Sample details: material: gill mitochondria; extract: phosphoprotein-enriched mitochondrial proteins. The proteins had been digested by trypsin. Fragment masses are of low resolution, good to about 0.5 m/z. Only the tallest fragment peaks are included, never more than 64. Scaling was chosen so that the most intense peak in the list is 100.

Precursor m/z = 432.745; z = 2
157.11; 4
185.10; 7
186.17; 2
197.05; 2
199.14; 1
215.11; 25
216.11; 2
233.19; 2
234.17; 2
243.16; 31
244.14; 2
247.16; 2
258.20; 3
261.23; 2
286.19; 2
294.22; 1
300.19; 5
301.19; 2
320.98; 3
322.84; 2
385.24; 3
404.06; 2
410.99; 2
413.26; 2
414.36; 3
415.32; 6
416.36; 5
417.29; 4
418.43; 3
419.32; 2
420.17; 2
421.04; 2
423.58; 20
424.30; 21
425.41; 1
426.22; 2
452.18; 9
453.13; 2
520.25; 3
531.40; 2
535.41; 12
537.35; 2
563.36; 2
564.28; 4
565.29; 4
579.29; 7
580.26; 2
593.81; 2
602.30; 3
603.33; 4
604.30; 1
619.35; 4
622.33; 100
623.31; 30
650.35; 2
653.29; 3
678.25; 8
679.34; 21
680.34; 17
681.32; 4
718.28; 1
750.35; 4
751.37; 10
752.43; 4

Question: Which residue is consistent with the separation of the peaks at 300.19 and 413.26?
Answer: With a residue mass of 113.08, leucine or isoleucine (L/I) matches the gap of 113.07.

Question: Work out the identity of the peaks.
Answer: [(452.18, "y(4)"), (565.29, "y(5)"), (622.33, "y(6)"), (751.37, "y(7)"), (243.16, "b(2)"), (300.19, "b(3)"), (413.26, "b(4)"), (215.11, "a(2)"), (385.24, "a(4)"), (423.58, "parent-H2O++"), (453.13, "y(4) isotope"), (623.31, "y(6) isotope"), (752.43, "y(7) isotope")]

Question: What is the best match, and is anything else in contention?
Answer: LEGLSAFK (confident, 99%)

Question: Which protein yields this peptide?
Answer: Methylglutaconyl-CoA hydratase, mitochondrial (A0A8W8M0Q4), residues 288 to 295 (other genes whose proteins hold it: 5).